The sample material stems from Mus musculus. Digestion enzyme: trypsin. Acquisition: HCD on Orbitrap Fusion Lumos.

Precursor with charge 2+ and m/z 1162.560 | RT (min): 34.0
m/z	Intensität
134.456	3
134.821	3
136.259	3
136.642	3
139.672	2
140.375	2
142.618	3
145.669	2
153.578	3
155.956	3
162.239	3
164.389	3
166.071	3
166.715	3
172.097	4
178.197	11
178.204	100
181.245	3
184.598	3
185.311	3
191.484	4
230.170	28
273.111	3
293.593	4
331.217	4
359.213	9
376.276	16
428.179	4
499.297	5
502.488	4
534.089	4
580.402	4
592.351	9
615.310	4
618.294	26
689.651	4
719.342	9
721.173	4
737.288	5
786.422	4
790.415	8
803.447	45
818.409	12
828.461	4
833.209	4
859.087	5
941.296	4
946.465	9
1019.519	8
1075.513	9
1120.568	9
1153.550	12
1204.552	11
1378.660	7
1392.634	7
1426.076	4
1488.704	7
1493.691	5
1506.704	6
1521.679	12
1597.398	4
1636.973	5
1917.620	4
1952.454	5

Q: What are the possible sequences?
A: [+229.1629]-ESGDTVQEETSEPNSEK[+229.1629] - secure

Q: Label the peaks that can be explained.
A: 230.17 -> whole tag; 331.22 -> a1+; 359.21 -> b1+; 376.28 -> y1+; 428.18 -> int(SEPN); 592.35 -> y3+; 618.29 -> b4+; 719.34 -> b5+; 786.42 -> y5-NH3+; 790.42 -> a6+; 803.45 -> y5+; 818.41 -> b6+; 946.47 -> b7+; 1019.52 -> y7+; 1075.51 -> b8+; 1120.57 -> y8+; 1153.55 -> prec-H2O++; 1204.55 -> b9+; 1378.66 -> y10+; 1392.63 -> b11+; 1488.70 -> y11-H2O+; 1493.69 -> a12+; 1506.70 -> y11+; 1521.68 -> b12+

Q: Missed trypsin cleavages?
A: None were missed.